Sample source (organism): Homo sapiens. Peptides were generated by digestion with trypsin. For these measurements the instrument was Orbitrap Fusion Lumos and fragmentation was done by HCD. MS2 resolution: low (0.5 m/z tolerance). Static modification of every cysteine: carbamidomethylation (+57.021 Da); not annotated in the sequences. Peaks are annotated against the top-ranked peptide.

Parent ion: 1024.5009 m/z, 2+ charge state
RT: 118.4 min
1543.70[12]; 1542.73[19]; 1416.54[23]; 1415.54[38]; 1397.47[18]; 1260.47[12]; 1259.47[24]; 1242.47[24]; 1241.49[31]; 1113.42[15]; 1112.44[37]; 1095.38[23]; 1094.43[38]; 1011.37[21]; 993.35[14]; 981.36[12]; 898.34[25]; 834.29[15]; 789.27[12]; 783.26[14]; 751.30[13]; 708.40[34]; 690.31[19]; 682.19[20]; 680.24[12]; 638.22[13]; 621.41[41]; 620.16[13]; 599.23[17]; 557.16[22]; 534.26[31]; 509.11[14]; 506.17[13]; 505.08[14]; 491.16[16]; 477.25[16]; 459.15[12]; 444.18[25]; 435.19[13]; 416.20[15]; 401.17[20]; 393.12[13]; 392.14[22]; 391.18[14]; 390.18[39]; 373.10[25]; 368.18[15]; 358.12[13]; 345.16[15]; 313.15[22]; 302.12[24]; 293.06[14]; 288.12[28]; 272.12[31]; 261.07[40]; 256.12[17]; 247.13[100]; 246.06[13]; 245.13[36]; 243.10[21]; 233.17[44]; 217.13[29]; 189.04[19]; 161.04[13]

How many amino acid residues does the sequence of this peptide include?
18 residues long.

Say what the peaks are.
{"247.13": "y(2) +LD", "435.19": "y(4) +GM", "534.26": "y(5) +V", "690.31": "y(7) +GV", "789.27": "y(8) +V", "261.07": "b(2) +FL", "390.18": "b(3) +E", "682.19": "b(5) +YE", "783.26": "b(6) +T", "898.34": "b(7) +D", "1011.37": "b(8) +L", "1112.44": "b(9) +T", "1259.47": "b(10) +F", "1415.54": "b(12) +VG", "243.10": "b(2)-H2O", "993.35": "b(8)-H2O", "1094.43": "b(9)-H2O", "1241.49": "b(10)-H2O", "233.17": "a(2)", "391.18": "b(3) M+1", "1095.38": "b(9)-H2O M+1", "1113.42": "b(9) M+1", "1242.47": "b(10)-H2O M+1", "1260.47": "b(10) M+1", "1416.54": "b(12) M+1"}

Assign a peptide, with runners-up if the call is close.
* FLEYETDLTFVGVVGMLD (secure)

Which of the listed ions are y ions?
y2, y4, y5, y7 and y8.